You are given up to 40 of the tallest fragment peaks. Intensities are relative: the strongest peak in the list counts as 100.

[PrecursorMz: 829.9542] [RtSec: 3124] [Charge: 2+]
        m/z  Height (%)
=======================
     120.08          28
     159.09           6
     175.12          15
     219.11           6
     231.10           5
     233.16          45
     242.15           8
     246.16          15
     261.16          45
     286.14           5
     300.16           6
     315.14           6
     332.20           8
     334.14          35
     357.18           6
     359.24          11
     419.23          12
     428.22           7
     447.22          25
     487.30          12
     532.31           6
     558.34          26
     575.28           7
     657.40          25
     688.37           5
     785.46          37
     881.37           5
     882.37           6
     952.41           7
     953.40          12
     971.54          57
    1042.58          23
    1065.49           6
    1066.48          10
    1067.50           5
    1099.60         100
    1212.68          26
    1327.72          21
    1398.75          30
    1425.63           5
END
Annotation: y1 +R at 175.12 | y2 +A at 246.16 | y3 +L at 359.24 | y4 +Q at 487.30 | y5 +A at 558.34 | y6 +V at 657.40 | y7 +Q at 785.46 | y8 +W at 971.54 | y9 +A at 1042.58 | y10 +G at 1099.60 | y11 +L at 1212.68 | y12 +D at 1327.72 | y13 +A at 1398.75 | b2 +IF at 261.16 | b3 +A at 332.20 | b4 +D at 447.22 | b7 +LGA at 688.37 | a2 at 233.16 | a4 at 419.23 | internal-FA at 219.11 | internal-QL at 242.15 | internal-DLG at 286.14 | internal-ADL at 300.16 | internal-WQ at 315.14 | internal-FAD at 334.14 | internal-ADLG at 357.18 | imm. F at 120.08 | imm. W at 159.09
Peptide: IFADLGAWQVAQLAR
How sure: near certain, 99%
Competing matches: none close
PTMs: none | Molecular formula: C77H119N21O20 | Mass error: -0.1 ppm | Explained intensity: 89% | Observed mass: 1657.894 Da

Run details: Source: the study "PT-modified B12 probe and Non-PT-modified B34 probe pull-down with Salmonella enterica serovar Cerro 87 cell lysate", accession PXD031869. Species sampled: Salmonella enterica subsp. enterica serovar Cerro. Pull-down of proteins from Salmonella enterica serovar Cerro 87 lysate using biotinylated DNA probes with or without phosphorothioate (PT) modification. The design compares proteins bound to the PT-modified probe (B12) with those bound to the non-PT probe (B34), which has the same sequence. Streptavidin bead pull-down with biotinylated DNA probes, SDS-PAGE, in-gel trypsin digestion, Strata X desalting, nano-LC C18 (44 min gradient), Q Exactive HCD MS/MS, Mascot search. Conditions of this sample: strain: Cerro 87; material: cell lysate pull-down; medium: LB; treatment: PT-modified DNA probe B12 pull-down. Peptides were generated by digestion with trypsin. Acquired on Q Exactive.